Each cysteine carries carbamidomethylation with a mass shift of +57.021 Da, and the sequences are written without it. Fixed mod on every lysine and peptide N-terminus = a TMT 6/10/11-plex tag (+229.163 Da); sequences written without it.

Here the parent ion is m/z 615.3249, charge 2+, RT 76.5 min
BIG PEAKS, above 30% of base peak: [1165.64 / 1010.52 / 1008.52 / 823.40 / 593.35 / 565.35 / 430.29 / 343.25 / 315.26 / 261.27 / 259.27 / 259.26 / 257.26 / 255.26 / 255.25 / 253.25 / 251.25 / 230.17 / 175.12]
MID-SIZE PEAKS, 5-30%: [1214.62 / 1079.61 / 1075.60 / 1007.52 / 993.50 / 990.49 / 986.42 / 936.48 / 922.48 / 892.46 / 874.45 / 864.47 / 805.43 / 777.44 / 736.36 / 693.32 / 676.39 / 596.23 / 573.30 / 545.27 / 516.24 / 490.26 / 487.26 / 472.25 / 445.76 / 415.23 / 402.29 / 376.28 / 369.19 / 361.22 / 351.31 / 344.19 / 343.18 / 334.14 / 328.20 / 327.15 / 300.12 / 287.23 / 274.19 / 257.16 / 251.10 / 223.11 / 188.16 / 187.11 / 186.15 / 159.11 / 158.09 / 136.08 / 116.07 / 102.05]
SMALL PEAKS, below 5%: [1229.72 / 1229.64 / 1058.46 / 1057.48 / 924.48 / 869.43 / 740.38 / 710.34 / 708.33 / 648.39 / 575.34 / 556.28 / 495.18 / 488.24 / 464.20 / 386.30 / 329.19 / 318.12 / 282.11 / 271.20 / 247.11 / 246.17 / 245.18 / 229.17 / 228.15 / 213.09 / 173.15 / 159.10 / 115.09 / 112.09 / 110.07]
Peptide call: ISYM[Oxidation]ESVR
Probability correct: 0.99
Chemical formula: C50[13C]4H89N12[15N]O17S | Theoretical neutral mass: 1228.6325 Da | Mass error: +2.3 ppm | Matched intensity: 39% | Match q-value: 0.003 | Source protein: Hemicentin (MGAL_10B047027, A0A8B6FU41) | Organism: Mytilus galloprovincialis
Peak assignments:
whole tag: 230.17
a3: 565.35
y1: 175.12
b3: 593.35
a1: 315.26
y7-CH4SO: 823.40
b2: 430.29
b1: 343.25
b5-CH4SO: 805.43
b4-CH4SO: 676.39
y4-H2O: 472.25
y3: 361.22
b6-CH4SO: 892.46
y1-NH3: 158.09
Imm-Y: 136.08
y2-NH3: 257.16
y4: 490.26
y2: 274.19
y3-NH3: 344.19
y6-CH4SO: 736.36
a2: 402.29
Imm-E: 102.05
y5-CH4SO: 573.30
b3-H2O: 575.34
b4: 740.38
b5: 869.43
precursor: 1229.64
Imm-R-NH3: 112.09

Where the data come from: Derived from Mytilus galloprovincialis. Conditions of this sample: material: oocytes; multiplexed conditions: seawater control, DMSO 1.5 M, ethylene glycol 1.5 M, each cryoprotectant with flash freezing or monitored slow freezing; fraction: 4. Digestion: trypsin. Data acquired on LTQ Orbitrap Elite.